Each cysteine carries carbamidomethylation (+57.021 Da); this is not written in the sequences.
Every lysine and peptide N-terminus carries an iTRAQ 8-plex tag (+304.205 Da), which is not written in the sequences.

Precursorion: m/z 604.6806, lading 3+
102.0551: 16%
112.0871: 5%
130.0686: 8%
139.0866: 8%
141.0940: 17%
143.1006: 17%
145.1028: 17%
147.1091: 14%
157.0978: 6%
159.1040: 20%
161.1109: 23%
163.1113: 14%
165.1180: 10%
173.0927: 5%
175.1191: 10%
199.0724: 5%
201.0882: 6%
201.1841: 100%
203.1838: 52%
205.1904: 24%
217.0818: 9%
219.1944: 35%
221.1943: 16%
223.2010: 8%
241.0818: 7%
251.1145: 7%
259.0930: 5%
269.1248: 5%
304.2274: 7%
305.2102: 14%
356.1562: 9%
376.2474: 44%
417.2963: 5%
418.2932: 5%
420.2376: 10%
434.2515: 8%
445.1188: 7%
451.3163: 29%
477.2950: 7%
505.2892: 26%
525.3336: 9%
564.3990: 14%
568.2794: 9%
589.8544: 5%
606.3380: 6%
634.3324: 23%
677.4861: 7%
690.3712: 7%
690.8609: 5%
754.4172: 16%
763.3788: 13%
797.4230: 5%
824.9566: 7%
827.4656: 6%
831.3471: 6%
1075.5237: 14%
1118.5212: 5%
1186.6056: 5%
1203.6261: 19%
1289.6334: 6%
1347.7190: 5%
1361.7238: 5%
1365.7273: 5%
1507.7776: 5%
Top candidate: AEEESERLLK 99%
PTMs: only the fixed ones; Formula: C64[13C]14H134N20[15N]2O26; Share of listed intensity explained: 29%; Bond coverage: 8 of 9; Observed mass: 1811.020 Da; Residues the ladder does not order: S5-E6
Assigned peaks: 102.0551 imm E, 112.0871 imm R-NH3, 305.2102 intact tag, 376.2474 b1, 417.2963 y4 2+, 451.3163 y1, 477.2950 a2, 505.2892 b2, 525.3336 y6 2+, 564.3990 y2, 568.2794 b7 2+, 589.8544 y7 2+, 606.3380 a3, 634.3324 b3, 677.4861 y3, 763.3788 b4, 1118.5212 b7-NH3, 1361.7238 b9

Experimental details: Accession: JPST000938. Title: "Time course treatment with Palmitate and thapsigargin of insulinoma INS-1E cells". Organism: Rattus rattus. Experimental condition: material: INS-1E insulinoma cells; strain: INS-1E. Enzymatic digestion was performed using trypsin. Peptides were fragmented with HCD and the spectra were recorded on LTQ Orbitrap Velos.